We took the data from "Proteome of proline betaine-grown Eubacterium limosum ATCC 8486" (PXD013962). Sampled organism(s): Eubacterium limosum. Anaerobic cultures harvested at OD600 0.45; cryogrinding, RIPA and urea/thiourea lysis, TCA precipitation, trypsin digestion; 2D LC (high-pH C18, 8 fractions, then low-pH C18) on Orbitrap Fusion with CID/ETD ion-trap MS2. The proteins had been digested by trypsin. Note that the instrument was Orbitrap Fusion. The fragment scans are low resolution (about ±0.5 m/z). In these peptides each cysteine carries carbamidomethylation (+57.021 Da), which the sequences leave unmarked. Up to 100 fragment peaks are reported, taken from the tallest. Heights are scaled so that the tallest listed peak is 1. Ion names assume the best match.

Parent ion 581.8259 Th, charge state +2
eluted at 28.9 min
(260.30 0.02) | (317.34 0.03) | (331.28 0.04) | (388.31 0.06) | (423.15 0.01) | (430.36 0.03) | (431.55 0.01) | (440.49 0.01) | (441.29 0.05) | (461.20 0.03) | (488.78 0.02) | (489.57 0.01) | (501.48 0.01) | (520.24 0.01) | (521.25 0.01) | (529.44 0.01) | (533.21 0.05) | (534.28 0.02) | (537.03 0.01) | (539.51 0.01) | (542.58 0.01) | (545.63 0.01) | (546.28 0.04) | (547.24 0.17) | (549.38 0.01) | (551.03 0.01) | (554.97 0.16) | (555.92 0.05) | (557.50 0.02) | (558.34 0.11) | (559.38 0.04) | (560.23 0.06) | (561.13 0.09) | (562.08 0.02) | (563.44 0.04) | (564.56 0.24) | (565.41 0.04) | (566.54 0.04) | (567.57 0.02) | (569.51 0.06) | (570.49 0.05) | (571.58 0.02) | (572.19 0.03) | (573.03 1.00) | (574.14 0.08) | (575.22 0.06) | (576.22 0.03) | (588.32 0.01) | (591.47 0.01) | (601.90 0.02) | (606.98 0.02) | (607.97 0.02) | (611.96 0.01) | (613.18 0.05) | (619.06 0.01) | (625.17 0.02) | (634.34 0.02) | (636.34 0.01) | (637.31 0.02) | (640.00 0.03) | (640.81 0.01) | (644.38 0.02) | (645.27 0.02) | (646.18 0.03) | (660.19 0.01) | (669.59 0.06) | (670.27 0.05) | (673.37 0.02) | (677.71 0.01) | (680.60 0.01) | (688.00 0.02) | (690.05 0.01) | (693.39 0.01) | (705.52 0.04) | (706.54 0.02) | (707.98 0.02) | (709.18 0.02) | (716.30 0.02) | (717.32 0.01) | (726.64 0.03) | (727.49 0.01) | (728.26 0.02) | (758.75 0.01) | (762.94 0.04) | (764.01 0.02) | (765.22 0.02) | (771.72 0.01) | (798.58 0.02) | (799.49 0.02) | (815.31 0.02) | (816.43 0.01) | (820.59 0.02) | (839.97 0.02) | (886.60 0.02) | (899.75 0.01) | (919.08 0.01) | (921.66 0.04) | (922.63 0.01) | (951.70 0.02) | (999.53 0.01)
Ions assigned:
y2+	260.30
y3+	331.28
b4-NH3+	441.29
y6+	558.34
y6+ 13C	559.38
parent-H2O++	573.03
b7-NH3+	716.30
y8+	820.59
b9-NH3+	886.60
y9+	921.66
y9+ 13C	922.63
Candidates:
1. QLTDFGAVALK | 99%
Modifications: none | Error: -1.8 ppm | Explained intensity: 34% | Backbone bonds with an ion: 5 of 10